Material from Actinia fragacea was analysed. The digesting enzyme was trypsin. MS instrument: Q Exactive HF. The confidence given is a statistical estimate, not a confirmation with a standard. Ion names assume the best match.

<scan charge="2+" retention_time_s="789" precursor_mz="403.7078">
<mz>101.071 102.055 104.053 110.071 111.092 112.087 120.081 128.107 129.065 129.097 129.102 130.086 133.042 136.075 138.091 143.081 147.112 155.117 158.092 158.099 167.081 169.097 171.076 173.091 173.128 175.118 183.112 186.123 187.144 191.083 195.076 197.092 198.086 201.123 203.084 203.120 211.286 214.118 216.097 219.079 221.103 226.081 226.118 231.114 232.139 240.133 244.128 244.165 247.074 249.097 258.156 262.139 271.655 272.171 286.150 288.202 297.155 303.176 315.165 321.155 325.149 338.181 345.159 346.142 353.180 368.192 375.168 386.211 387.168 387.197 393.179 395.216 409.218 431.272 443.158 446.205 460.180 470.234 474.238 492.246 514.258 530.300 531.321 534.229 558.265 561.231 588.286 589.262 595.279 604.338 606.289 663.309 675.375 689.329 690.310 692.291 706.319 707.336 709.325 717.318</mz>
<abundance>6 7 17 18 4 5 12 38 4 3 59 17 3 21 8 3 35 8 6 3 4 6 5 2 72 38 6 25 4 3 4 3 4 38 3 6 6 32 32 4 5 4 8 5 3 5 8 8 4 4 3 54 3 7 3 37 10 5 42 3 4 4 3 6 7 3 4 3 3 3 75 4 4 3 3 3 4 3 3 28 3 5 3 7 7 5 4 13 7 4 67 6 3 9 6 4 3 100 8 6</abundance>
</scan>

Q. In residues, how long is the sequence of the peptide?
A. Its length is 7 residues.

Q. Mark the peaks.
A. y1 +K at 147.112; y2 +D at 262.139; y3 +M at 393.179; y4 +V at 492.246; y5 +N at 606.289; y6 +T at 707.336; b2 +VT at 201.123; b3 +N at 315.165; y1-H2O at 129.102; y1-NH3 at 130.086; y2-H2O at 244.128; y3-H2O at 375.168; y4-H2O at 474.238; y5-NH3 at 589.262; y6-H2O at 689.329; y6-NH3 at 690.310; b2-H2O at 183.112; b3-H2O at 297.155; a2 at 173.128; int NV-CO at 186.123; int TN-H2O at 198.086; int VM-CO at 203.120; int NV at 214.118; int TN at 216.097; int MD-CO at 219.079; int VM at 231.114; int MD at 247.074; int NVM at 345.159; int VMD at 346.142; int TNVM at 446.205; immonium M at 104.053

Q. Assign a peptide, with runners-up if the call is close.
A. VTNVMDK
Certainty: confident

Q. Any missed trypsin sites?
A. None.